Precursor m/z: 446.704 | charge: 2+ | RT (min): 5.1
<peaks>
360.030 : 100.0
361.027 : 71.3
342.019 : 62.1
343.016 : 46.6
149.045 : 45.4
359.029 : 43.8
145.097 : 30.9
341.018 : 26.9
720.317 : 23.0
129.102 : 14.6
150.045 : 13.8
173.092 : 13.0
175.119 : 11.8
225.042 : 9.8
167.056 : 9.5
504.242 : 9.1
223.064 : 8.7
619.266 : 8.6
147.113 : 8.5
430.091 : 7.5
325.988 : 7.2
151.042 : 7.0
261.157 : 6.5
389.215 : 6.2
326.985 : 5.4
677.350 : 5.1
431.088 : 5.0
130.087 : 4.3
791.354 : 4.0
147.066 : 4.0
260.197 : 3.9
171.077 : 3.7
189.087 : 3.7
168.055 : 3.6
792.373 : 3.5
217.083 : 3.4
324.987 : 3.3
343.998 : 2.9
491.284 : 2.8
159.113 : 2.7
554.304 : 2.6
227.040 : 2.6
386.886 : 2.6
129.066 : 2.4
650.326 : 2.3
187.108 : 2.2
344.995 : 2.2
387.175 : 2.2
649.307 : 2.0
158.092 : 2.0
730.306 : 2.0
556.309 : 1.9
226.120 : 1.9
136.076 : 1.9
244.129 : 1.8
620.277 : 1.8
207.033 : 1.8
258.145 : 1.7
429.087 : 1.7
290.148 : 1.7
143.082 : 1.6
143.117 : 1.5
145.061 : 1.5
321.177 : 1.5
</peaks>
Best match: TATDDVDR - firm, 99%
Mods: none
Theoretical neutral mass: 891.3934 Da
Bonds covered: 7 of 7
Residues the ladder does not order: none
Peaks accounted for:
145.097,a2
158.092,y1-NH3
173.092,b2
175.119,y1
290.148,y2
387.175,y7-H2O++
389.215,y3
504.242,y4
619.266,y5
720.317,y6
791.354,y7
Likely interfering peptide: TDGEGLSSK (2+, m/z 447.21): y1 147.113, b2 217.083, y3 321.177, y5 491.284, y7 677.350, y8 792.373

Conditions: The sample derives from Arabidopsis thaliana. The digest was prepared with trypsin. MS instrument: Orbitrap Exploris 480 | fragmentation: HCD.